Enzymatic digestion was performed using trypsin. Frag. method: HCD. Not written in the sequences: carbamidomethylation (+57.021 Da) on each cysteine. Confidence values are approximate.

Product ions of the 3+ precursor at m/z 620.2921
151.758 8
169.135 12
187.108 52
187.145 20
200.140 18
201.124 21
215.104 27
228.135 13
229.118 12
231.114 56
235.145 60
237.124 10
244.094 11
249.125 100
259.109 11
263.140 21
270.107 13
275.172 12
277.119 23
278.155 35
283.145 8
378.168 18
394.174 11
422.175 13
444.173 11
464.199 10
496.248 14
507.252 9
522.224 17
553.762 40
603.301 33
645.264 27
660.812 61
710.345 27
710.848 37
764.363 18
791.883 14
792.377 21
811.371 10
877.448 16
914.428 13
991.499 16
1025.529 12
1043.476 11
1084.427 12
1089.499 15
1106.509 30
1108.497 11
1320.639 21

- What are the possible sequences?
  EFYVDVDNLNKDEMK [near certain]

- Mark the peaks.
  a_2 (249.125) | y_11++ (660.812) | YV-CO internal (235.145) | VD-CO internal (187.108) | y_9++ (553.762) | y_12++ isotope (710.848) | y_2 (278.155) | y_10++ (603.301) | y_9 (1106.509) | VD internal (215.104) | y_12++ (710.345) | b_2 (277.119) | y_13++ isotope (792.377) | YV internal (263.140) | y_6 (764.363) | NL-CO internal (200.140) | YVD internal (378.168) | y_4 (522.224) | y_8 (991.499) | y_7 (877.448) | y_9-NH3 (1089.499) | y_8++ (496.248) | y_13++ (791.883) | b_3-H2O (422.175) | NL internal (228.135) | b_2-H2O (259.109) | DVDN internal (444.173)

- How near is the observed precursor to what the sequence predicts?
  The calculated m/z is 620.2891, so the error is +4.8 ppm.

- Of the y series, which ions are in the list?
  y2, y4, y6, y7, y8, y9, y10, y11, y12 and y13.

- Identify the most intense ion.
  The peak at m/z 249.125 belongs to a_2, i.e. the first 2 residues (EF), charge 1+, minus CO.

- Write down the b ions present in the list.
  b2.